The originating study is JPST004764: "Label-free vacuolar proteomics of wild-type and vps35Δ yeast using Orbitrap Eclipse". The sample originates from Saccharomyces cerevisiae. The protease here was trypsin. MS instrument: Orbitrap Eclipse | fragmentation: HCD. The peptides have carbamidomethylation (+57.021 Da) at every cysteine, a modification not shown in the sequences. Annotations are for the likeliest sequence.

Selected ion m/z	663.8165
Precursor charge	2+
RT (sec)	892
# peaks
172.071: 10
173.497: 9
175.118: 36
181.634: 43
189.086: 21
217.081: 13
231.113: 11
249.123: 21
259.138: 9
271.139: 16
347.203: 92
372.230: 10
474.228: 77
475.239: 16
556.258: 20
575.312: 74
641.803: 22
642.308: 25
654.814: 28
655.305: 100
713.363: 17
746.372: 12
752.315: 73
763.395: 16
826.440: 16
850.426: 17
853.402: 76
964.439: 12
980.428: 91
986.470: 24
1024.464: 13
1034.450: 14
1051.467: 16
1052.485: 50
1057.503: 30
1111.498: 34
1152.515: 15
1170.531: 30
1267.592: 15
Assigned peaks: y1 at 175.118; internal TD-CO at 189.086; internal TD at 217.081; y2-NH3 at 259.138; y3 at 347.203; b4 at 474.228; y5 at 575.312; prec-H2O²⁺ at 654.814; prec-NH3²⁺ at 655.305; b6 at 752.315; y7 at 853.402; b8 at 980.428; b9-NH3 at 1034.450; b9 at 1051.467; b10 at 1152.515; y10 at 1170.531
Proposed peptide: RTTDYDLDATR
Confidence in the match: 0.99
Modifications: none
Explained intensity: 62%
Bond coverage: 6 of 10
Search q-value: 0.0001
Protein: Probable glucose transporter HXT5 (HXT5, P38695)
Protein positions: 567-577
Measured neutral mass: 1325.618 Da